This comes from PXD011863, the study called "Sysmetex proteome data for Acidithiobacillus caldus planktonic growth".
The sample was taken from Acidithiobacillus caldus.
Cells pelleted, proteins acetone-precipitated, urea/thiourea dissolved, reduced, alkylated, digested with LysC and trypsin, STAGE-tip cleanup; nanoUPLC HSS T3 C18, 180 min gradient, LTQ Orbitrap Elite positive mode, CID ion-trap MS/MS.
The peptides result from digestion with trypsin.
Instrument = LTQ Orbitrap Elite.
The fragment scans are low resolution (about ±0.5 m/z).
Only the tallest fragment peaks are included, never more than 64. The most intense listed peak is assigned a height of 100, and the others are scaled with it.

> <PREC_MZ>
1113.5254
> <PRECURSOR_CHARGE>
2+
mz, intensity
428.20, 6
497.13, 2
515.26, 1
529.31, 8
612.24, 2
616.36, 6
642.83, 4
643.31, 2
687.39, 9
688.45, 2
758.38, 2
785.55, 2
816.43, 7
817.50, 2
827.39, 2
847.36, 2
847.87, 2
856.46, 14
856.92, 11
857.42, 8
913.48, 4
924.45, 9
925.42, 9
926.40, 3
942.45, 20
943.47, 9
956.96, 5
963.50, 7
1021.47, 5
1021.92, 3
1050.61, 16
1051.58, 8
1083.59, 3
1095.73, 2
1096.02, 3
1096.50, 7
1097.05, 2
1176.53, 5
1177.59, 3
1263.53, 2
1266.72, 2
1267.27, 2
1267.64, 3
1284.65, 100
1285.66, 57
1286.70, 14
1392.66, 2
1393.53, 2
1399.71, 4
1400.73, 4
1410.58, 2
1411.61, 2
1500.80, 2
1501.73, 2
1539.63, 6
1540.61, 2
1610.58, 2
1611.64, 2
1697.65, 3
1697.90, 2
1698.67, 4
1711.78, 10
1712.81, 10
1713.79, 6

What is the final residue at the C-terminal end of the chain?
Arginine, symbol R.

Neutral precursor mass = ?
First m/z − 1.00728, then × 2: 2225.036 Da.

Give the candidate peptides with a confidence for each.
AIESNPNTDPHSFEASPSVAR
Conf.: 99%

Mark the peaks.
529.31  y5
616.36  y6
687.39  y7
816.43  y8
963.50  y9
1050.61  y10
1284.65  y12
642.83  y12 2+
1399.71  y13
1500.80  y14
1711.78  y16
856.46  y16 2+
913.48  y17 2+
956.96  y18 2+
515.26  b5
612.24  b6
827.39  b8
942.45  b9
1176.53  b11
1263.53  b12
1410.58  b13
1539.63  b14
1610.58  b15
1697.65  b16
1266.72  y12-H2O
1267.64  y12-NH3
847.36  y16-H2O 2+
924.45  b9-H2O
1392.66  b13-H2O
688.45  y7 iso1
817.50  y8 iso1
943.47  b9 iso1
1051.58  y10 iso1
1177.59  b11 iso1
1285.66  y12 iso1
1400.73  y13 iso1
1501.73  y14 iso1
1540.61  b14 iso1
1611.64  b15 iso1
1712.81  y16 iso1

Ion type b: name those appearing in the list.
b5, b6, b8, b9, b11, b12, b13, b14, b15 and b16.

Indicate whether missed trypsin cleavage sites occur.
No missed cleavages.

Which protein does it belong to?
Cation ABC transporter substrate-binding protein (BAE27_12040, A0A1E7YKG9), residues 65 to 85; number of other genes with the same peptide: 1.